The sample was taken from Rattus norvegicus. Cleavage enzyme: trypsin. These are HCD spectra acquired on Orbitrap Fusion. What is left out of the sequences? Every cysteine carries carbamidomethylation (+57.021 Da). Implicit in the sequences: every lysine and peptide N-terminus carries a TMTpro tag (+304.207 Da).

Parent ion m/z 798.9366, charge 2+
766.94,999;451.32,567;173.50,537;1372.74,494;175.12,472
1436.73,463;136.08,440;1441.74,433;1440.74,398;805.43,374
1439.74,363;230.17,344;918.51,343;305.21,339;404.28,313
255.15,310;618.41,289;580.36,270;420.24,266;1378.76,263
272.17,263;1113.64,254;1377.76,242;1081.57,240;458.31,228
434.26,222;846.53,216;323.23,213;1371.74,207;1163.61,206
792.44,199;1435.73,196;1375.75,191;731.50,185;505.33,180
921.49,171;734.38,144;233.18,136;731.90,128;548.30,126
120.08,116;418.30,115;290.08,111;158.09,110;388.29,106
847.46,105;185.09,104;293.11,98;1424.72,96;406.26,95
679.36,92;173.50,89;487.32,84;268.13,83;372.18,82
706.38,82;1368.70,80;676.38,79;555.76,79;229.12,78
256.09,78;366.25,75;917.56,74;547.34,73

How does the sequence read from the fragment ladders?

The precursor at m/z 798.9366 with charge 2+ has a neutral mass of 1595.859 Da.

Here is the y series, read from the C-terminus and starting from water plus a proton (19.018):
y1 175.12: +156.10 = R
y2 272.17: +97.05 = P
y? 679.36: +407.19 = a gap, not read here
y? 792.44: +113.08 = L/I
y? 921.49: +129.05 = E
y? 1163.61: +242.12 = a gap that may be E + L/I, or N + Q (this step gives no order)
MH+ minus the last y ion: 433.26 = E with the terminal +304.21

Beginning at a proton (1.007), read the b ions from the N-terminus:
b1 434.26: +433.25 = E with the terminal +304.21
b2 547.34: +113.08 = L/I
b3 676.38: +129.04 = E
b4 805.43: +129.05 = E
b5 918.51: +113.08 = L/I
b6 1081.57: +163.06 = Y

Between the cleavages of b 1081.57 and y 272.17, by the precursor mass: 244.13 = a gap that may be F + P, or L/I + M (this step gives no order)

Combined: ELEELY(244.13 Da)PR. These steps give only the mass of each gap. Any L could be I.

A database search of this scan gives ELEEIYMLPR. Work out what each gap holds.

244.13: ML, 244.125 by calculation
Whole peptide: calculated 1595.855 Da, measured 1595.859.

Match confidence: 99%
Interpreted peaks:
* 136.08 = immonium Y
* 158.09 = y1-NH3
* 175.12 = y1
* 255.15 = y2-NH3
* 272.17 = y2
* 305.21 = intact tag
* 372.18 = internal LEE
* 406.26 = a1
* 434.26 = b1
* 547.34 = b2
* 676.38 = b3
* 679.36 = y5
* 792.44 = y6
* 805.43 = b4
* 918.51 = b5
* 921.49 = y7
* 1081.57 = b6
* 1163.61 = y9
Probable co-eluting peptide: VTLLDASEYECEVEK (3+), giving y1 451.32, b2 505.33, y2 580.36, b3 618.41, b4 731.50, b5 846.53, b6 917.56